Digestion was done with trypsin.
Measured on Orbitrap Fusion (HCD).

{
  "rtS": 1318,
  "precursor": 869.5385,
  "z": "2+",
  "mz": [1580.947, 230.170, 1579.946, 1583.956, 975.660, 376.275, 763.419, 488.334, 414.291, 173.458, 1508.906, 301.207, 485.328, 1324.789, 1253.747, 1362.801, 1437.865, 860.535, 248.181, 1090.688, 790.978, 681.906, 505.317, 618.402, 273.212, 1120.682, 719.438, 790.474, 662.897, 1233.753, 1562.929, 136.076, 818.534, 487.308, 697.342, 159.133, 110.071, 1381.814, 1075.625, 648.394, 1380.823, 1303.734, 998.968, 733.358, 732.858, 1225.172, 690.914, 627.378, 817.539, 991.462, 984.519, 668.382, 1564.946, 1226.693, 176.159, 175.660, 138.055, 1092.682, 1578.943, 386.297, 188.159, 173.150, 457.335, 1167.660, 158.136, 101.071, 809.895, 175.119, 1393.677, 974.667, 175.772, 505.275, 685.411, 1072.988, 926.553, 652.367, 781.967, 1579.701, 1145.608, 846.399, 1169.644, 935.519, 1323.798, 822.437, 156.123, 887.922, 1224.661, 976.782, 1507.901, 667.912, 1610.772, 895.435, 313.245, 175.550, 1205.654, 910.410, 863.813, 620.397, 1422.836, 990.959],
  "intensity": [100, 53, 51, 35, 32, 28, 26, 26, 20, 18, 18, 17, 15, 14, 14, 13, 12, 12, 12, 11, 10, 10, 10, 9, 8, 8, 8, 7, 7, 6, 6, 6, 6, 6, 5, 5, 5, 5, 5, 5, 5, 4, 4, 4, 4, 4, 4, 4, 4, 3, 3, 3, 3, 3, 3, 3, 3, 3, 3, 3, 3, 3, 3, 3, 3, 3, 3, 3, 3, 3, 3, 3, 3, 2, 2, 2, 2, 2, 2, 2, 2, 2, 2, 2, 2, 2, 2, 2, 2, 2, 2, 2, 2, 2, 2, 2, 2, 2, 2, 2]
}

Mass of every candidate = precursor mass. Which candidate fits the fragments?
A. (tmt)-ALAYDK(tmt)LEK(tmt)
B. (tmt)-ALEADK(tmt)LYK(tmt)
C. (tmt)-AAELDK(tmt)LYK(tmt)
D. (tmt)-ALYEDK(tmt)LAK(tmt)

Pick A, (tmt)-ALAYDK(tmt)LEK(tmt).

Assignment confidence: secure, 99%
Fragment matches: y1 +K(tmt) at 376.275, y2 +E at 505.317, y3 +L at 618.402, y4 +K(tmt) at 975.660, y4²⁺ at 488.334, y5 +D at 1090.688, y6 +Y at 1253.747, y6²⁺ at 627.378, y7 +A at 1324.789, y7²⁺ at 662.897, y8 +L at 1437.865, y8²⁺ at 719.438, b1 +(tmt)-A at 301.207, b2 +L at 414.291, b3 +A at 485.328, b4 +Y at 648.394, b5 +D at 763.419, b6 +K(tmt) at 1120.682, b7 +L at 1233.753, b8 +E at 1362.801, b8²⁺ at 681.906, y2-H2O at 487.308, a1 at 273.212, a2 at 386.297, a3 at 457.335, a4 at 620.397, a6 at 1092.682, prec-H2O²⁺ at 860.535, immonium Y at 136.076, cleaved tag at 230.170